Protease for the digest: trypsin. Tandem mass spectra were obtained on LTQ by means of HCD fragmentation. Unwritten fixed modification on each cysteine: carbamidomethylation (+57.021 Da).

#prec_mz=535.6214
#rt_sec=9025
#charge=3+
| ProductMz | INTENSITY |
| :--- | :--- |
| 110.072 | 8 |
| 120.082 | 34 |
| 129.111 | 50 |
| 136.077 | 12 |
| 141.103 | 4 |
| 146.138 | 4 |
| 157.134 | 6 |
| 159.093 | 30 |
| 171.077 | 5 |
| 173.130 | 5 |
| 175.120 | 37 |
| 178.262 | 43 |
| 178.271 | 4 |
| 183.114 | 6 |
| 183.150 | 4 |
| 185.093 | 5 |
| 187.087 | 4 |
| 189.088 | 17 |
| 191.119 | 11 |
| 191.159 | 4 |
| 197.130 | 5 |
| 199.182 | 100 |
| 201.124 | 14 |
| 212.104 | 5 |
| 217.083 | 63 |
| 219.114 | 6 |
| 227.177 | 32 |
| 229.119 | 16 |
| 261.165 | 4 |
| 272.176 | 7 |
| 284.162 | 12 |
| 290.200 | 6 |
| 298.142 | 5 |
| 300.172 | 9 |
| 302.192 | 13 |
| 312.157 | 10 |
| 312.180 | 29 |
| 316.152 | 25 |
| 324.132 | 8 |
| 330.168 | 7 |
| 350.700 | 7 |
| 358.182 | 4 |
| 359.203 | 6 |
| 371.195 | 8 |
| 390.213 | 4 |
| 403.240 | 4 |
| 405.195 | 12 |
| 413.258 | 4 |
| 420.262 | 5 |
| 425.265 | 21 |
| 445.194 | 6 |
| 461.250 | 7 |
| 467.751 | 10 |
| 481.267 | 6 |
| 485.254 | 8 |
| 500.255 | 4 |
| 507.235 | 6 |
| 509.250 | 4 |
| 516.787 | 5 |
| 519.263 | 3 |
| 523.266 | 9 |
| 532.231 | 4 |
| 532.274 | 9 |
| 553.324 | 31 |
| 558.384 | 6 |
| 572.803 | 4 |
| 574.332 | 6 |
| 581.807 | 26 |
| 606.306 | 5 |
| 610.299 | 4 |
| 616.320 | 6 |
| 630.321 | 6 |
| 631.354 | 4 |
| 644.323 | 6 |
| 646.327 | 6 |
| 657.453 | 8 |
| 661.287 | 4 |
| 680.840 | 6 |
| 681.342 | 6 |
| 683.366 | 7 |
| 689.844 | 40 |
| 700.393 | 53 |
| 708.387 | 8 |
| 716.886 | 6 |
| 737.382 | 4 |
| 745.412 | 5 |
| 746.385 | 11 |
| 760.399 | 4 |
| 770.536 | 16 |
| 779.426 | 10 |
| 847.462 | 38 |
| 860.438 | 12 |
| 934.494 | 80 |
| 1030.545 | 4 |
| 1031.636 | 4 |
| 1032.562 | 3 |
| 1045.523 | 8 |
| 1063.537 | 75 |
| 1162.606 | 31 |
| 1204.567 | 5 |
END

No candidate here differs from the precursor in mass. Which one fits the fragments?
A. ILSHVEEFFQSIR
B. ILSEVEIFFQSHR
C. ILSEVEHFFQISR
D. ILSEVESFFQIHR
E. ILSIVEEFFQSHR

Answer: D, ILSEVESFFQIHR.

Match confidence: almost certain, 99%
Labelled peaks:
110.072 Imm-H
120.082 Imm-F
173.130 LS-CO internal
175.120 y1+
183.114 LS-H2O internal
189.088 SE-CO internal
199.182 a2+
201.124 LS internal
217.083 SE internal
227.177 b2+
229.119 EV internal
298.142 SEV-H2O internal
312.157 LSE-H2O internal
312.180 y2+
316.152 SEV internal
330.168 LSE internal
350.700 y5++
425.265 y3+
445.194 SEVE internal
467.751 y7++
523.266 y8-H2O++
532.274 y8++
553.324 y4+
572.803 y9-H2O++
581.807 y9++
646.327 y10++
680.840 y11-H2O++
681.342 y11-H2O++ 13C
683.366 y5-NH3+
689.844 y11++
700.393 y5+
737.382 y12-H2O++
746.385 y12++
847.462 y6+
934.494 y7+
1045.523 y8-H2O+
1063.537 y8+
1162.606 y9+